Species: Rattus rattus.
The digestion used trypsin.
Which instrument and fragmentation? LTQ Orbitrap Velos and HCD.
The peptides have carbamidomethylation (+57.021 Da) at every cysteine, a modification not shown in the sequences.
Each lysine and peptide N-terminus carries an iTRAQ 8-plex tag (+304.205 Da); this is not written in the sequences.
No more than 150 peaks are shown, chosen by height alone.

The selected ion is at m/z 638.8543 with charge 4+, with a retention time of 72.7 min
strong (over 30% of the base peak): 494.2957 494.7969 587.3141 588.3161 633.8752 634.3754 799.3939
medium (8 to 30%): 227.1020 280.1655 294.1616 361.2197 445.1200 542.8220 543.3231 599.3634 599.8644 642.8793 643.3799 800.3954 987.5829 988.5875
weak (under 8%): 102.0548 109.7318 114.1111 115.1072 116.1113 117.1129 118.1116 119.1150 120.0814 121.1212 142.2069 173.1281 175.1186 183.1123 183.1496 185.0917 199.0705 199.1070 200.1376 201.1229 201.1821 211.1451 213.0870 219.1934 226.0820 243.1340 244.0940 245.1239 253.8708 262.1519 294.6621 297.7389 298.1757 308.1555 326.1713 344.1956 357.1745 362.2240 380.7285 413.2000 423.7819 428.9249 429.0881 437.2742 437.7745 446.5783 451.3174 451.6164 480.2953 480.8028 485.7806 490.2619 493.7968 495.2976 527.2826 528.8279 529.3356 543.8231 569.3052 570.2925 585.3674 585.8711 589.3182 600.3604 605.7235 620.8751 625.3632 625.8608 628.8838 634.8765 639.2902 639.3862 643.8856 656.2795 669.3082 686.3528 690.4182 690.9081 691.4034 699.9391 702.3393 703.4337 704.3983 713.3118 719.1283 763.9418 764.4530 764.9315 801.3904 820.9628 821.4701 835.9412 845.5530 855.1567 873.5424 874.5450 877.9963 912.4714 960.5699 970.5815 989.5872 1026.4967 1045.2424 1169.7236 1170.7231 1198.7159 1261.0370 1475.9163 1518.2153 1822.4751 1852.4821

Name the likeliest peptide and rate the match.
RLEGLNPLSLENLPDPEVSR
Confidence in the match: 0.99

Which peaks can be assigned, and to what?
587.31 = y5+; 494.30 = b6++; 494.80 = b6++ M+1; 799.39 = y7+; 633.88 = b9-H2O++; 588.32 = y5+ M+1; 634.38 = b9-H2O++ M+1; 987.58 = b6+; 542.82 = b7++; 800.40 = y7+ M+1; 988.59 = b6+ M+1; 543.32 = b7++ M+1; 642.88 = b9++; 643.38 = b9++ M+1; 599.86 = b8++ M+1; 599.36 = b8++; 361.22 = y3+; 294.16 = y5++; 280.17 = int PLS-H2O; 227.10 = int PE; 213.09 = int PD; 634.88 = b9-H2O++ M+2; 495.30 = b6++ M+2; 175.12 = y1+; 690.42 = b10-H2O++; 437.27 = b5++; 298.18 = int PLS; 764.45 = b11++ M+1; 763.94 = b11++; 820.96 = b12++; 589.32 = y5+ M+2; 821.47 = b12++ M+1; 185.09 = int PD-CO; 173.13 = int LS-CO; 326.17 = int LPD; 873.54 = b5+; 569.31 = y5-H2O+; 702.34 = y6+; 102.05 = immonium E; 703.43 = b3+; 570.29 = y5-NH3+; 226.08 = int EN-H2O; 201.12 = int LS; 357.17 = int LEN; 183.15 = int PL-CO; 243.13 = int LE; 244.09 = int EN; 643.89 = b9++ M+2; 690.91 = b10-NH3++; 989.59 = b6+ M+2; 490.26 = y4+; 543.82 = b7++ M+2; 437.77 = b5++ M+1; 294.66 = y5++ M+1; 362.22 = y3+ M+1; 262.15 = y2+; 119.12 = reporter ion; 600.36 = b8++ M+2; 121.12 = reporter ion; 801.39 = y7+ M+2; 874.55 = b5+ M+1; 245.12 = y2-NH3+; 199.11 = int PE-CO; 485.78 = b6-NH3++; 117.11 = reporter ion; 115.11 = reporter ion; 380.73 = b4++; 118.11 = reporter ion; 114.11 = reporter ion; 116.11 = reporter ion; 845.55 = a5+; 211.15 = int PL; 912.47 = y8+; 691.40 = b10-NH3++ M+1; 413.20 = int PEVS; 183.11 = int LS-H2O; 344.20 = y3-NH3+

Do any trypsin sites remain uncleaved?
Cleavage did not occur after R1; the total is 1.